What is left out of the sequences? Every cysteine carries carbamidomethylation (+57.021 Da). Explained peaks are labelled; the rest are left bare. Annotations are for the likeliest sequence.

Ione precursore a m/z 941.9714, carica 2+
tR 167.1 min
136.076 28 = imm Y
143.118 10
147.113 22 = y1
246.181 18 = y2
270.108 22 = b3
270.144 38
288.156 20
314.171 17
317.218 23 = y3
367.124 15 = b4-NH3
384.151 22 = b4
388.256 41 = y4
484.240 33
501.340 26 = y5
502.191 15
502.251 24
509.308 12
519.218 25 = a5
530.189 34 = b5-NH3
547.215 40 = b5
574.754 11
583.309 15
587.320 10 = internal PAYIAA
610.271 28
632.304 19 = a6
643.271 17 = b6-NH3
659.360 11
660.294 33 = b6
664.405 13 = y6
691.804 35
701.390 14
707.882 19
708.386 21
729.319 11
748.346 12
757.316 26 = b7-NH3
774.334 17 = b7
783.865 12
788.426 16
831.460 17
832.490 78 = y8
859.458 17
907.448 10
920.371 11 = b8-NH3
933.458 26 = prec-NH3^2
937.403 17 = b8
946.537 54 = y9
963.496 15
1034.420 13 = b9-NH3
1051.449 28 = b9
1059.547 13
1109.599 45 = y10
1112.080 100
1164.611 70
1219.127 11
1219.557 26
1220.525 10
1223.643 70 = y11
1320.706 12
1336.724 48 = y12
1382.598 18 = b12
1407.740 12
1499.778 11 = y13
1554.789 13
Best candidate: PGDNYLNYNPAYIAAVK
Confidence in the match: 0.99
Modifications: none | Chemical formula: C87H127N21O26 | Error: +1.1 ppm | Share of listed intensity explained: 55% | Observed mass: 1881.928 Da

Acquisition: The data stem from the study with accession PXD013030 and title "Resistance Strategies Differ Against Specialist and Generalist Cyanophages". Sample conditions: organism: Synechococcus; treatment: cyanophage infection. Enzyme used for proteolysis: trypsin. The spectra come from Q Exactive, and fragmentation was by HCD.